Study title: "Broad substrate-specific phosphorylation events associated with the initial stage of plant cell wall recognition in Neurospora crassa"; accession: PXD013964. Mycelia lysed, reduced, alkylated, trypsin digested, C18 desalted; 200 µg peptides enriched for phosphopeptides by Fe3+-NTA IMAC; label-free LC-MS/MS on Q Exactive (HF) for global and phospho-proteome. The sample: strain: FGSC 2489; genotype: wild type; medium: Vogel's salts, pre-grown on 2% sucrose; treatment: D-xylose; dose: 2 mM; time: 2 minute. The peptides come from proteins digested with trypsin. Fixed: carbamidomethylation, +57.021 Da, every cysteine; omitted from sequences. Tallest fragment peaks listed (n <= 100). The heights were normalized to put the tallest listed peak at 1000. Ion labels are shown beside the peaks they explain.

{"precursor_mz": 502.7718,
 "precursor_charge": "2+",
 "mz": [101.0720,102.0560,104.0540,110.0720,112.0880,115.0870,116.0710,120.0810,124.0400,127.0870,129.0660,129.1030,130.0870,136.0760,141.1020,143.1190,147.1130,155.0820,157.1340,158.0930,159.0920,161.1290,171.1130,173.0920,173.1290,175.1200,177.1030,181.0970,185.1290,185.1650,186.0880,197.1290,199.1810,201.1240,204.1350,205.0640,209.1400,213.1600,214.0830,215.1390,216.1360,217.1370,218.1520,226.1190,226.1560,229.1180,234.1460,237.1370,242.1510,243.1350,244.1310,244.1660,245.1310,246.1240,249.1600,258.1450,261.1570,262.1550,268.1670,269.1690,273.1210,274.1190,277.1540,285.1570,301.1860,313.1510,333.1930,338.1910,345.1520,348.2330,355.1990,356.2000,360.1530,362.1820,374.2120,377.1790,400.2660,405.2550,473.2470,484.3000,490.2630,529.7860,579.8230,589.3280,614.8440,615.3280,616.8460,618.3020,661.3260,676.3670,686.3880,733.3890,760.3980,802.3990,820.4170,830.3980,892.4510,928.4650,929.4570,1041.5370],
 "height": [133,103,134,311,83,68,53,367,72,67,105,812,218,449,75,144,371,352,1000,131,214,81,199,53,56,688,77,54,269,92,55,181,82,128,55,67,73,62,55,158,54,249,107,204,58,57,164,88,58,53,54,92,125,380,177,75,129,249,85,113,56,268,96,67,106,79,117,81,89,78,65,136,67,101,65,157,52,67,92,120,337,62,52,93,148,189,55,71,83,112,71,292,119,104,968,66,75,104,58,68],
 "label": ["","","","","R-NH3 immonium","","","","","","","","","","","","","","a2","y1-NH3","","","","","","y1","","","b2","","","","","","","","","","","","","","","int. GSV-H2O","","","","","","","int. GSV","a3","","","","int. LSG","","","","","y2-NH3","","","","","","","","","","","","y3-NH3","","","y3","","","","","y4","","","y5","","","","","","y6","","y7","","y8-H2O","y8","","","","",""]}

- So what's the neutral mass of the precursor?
  M = (m/z − 1.00728) × 2 = 1003.529 Da.

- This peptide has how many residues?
  10 residues.

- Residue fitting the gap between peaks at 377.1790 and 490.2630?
  With a residue mass of 113.0841, leucine or isoleucine (L/I) matches the gap of 113.0840.

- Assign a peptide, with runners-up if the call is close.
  {"ALSGSVLSDR": 0.99}

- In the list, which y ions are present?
  y1, y3, y4, y5, y6, y7 and y8.

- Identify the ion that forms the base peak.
  Peak at m/z 157.1340, assigned a2: the first 2 residues (AL), charge 1+, minus CO.

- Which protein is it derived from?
  Magnesium-dependent phosphatase (NCU07321, Q7SA41), residues 76 to 85.

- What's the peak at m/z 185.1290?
  The signal at m/z 185.1290 is annotated b2: the first 2 residues (AL), charge 1+.